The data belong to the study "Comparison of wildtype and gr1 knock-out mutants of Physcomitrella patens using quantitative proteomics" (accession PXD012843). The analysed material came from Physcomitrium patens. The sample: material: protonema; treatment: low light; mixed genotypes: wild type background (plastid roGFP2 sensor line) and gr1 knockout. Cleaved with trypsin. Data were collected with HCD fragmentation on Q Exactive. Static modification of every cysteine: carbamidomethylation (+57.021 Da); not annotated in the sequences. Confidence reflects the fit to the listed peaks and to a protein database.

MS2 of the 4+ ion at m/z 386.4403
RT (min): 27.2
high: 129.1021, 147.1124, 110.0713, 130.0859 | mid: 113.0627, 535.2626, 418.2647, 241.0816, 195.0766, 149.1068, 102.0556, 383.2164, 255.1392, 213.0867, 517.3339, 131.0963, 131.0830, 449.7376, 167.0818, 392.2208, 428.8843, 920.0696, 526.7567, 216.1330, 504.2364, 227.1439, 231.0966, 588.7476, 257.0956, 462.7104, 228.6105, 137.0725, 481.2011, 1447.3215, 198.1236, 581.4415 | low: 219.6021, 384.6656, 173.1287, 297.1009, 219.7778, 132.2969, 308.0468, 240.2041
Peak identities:
147.1124,y1
418.2647,y4
517.3339,y5
392.2208,y7++
449.7376,y8++
535.2626,y10++
428.8843,y12+++
129.1021,y1-H2O
130.0859,y1-NH3
383.2164,y7-H2O++
526.7567,y10-NH3++
241.0816,b2-H2O
228.6105,b4-H2O++
102.0556,a1
231.0966,a2
198.1236,SK-H2O internal
216.1330,SK internal
481.2011,DEHV internal
110.0713,H immonium
Likeliest peptide: EESKGNDEHVSAIK
ID confidence: 0.99
Formula: C63H103N19O26; Calculated monoisotopic mass: 1541.7322 Da; Mass error: -0.0 ppm; Explained intensity: 63%; Cleavages seen: 7 of 13; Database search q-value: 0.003; Species: Physcomitrium patens; Precursor neutral mass: 1541.732 Da